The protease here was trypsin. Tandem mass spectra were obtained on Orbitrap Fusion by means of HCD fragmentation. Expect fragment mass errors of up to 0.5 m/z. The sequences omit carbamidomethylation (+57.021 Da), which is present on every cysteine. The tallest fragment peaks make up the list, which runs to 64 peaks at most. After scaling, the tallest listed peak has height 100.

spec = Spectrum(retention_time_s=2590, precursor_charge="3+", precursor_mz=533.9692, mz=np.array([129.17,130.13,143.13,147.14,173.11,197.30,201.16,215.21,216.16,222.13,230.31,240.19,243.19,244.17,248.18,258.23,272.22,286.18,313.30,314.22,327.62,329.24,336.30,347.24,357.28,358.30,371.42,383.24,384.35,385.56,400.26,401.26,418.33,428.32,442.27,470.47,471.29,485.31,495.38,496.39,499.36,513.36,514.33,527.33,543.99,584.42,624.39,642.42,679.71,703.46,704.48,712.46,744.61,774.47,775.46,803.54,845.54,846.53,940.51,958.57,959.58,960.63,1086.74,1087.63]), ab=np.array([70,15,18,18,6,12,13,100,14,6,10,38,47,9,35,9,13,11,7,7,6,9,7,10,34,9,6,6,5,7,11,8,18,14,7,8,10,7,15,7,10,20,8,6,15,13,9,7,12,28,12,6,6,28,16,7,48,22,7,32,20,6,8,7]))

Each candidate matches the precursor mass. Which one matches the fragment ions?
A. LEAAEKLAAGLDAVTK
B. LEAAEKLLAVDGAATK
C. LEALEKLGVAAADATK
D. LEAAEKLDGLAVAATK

A.

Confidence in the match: almost certain, 99%
Labelled peaks:
129.17  y1-H2O
147.14  y1
215.21  a2
243.19  b2
248.18  y2
286.18  a3
314.22  b3
329.24  y3-H2O
347.24  y3
418.33  y4
543.99  y11^2
624.39  b6-H2O
642.42  b6
679.71  y14^2
703.46  y7
704.48  y7+i
774.47  y8
775.46  y8+i
845.54  y9
846.53  y9+i
958.57  y10
959.58  y10+i
1086.74  y11
1087.63  y11+i